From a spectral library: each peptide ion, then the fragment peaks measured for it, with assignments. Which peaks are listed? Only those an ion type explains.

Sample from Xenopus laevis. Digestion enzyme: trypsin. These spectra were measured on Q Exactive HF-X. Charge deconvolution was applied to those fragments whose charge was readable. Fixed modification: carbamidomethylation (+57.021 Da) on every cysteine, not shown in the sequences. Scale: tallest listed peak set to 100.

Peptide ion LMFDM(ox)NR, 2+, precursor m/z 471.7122
pico 104.053 intens. 17 <immonium M>
pico 120.081 intens. 61 <immonium F>
pico 175.119 intens. 51 <y1>
pico 217.137 intens. 79 <a2>
pico 245.131 intens. 13 <b2>
pico 372.199 intens. 20 <y3-CH4SO>
pico 436.196 intens. 20 <y3>
pico 487.226 intens. 16 <y4-CH4SO>
pico 551.222 intens. 19 <y4>
pico 634.294 intens. 100 <y5-CH4SO>
pico 698.292 intens. 86 <y5>
pico 765.333 intens. 34 <y6-CH4SO>
pico 829.334 intens. 22 <y6>
How sure: firm

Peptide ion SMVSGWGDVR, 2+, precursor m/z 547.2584
pico 175.119 intens. 35 <y1>
pico 191.085 intens. 61 <a2>
pico 219.080 intens. 59 <b2>
pico 274.187 intens. 58 <y2>
pico 632.315 intens. 10 <y5>
pico 689.336 intens. 27 <y6>
pico 776.368 intens. 100 <y7>
pico 875.436 intens. 42 <y8>
How sure: firm